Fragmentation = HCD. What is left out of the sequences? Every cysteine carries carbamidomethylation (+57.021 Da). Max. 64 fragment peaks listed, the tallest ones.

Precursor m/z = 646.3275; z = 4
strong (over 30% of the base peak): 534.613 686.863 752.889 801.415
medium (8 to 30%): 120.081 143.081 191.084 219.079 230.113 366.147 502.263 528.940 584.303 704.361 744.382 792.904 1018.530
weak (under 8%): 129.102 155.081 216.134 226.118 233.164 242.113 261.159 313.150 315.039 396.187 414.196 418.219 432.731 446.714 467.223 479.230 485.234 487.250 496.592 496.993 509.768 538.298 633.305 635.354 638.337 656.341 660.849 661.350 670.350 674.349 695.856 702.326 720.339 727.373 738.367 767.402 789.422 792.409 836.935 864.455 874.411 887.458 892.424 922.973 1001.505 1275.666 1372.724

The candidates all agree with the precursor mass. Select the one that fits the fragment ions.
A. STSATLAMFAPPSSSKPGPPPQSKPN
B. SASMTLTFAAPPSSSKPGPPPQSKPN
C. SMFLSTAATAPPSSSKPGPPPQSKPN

It's C: SMFLSTAATAPPSSSKPGPPPQSKPN. Matching the b and y ions to the spectrum gives 14 for A, 14 for B and 19 for C.

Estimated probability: 99%
Identified fragments: 534.613 (y16+++) | 801.415 (y16++) | 752.889 (y15++) | 191.084 (a2) | 230.113 (y2) | 143.081 (internal AA) | 219.079 (b2) | 792.904 (y16-NH3++) | 1018.530 (y10) | 584.303 (internal PPSSSK) | 366.147 (b3) | 502.263 (y15+++) | 704.361 (y14++) | 120.081 (Imm-F) | 744.382 (y15-NH3++) | 487.250 (internal PSSSK) | 767.402 (y7) | 892.424 (b9-H2O) | 226.118 (internal PQ) | 233.164 (internal FL-CO) | 792.409 (y16-H2O++) | 720.339 (b7-H2O) | 836.935 (y17++) | 479.230 (b4) | 670.350 (y6) | 864.455 (y8) | 695.856 (y14-NH3++) | 432.731 (y8++) | 261.159 (internal FL) | 216.134 (internal SK) | 1001.505 (y10-NH3) | 538.298 (internal PPQSK) | 155.081 (internal PG) | 887.458 (y18++) | 922.973 (y19++) | 661.350 (y13++ 13C) | 660.849 (y13++) | 509.768 (y10++) | 313.150 (internal PQS)